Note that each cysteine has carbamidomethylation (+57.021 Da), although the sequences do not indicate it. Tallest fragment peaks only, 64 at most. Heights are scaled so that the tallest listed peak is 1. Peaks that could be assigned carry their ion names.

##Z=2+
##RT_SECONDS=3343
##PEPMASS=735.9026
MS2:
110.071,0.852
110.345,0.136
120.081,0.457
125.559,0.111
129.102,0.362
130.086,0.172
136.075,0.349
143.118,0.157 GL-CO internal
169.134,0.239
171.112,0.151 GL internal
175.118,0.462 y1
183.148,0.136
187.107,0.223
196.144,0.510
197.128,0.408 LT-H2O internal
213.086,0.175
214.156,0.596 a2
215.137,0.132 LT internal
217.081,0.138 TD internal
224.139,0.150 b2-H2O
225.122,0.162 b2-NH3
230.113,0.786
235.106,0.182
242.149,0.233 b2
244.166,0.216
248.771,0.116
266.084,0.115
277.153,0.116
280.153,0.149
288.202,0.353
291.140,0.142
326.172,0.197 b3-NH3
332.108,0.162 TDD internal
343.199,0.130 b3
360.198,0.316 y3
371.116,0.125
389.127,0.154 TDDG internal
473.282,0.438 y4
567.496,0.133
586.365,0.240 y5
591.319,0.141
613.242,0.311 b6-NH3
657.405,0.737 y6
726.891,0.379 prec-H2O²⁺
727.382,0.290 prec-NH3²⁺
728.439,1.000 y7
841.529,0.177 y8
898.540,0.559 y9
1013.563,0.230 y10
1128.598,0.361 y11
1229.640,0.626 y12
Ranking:
#1 QLTDDGLAALLANR, 0.99
PTMs: none | Theoretical neutral mass: 1469.7838 Da | Bonds covered: 11 of 13 | Observed mass: 1469.791 Da | Stretches of unproven order: Q1-L2, A12-N13

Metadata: Cleavage enzyme: trypsin. Acquired on Q Exactive with HCD.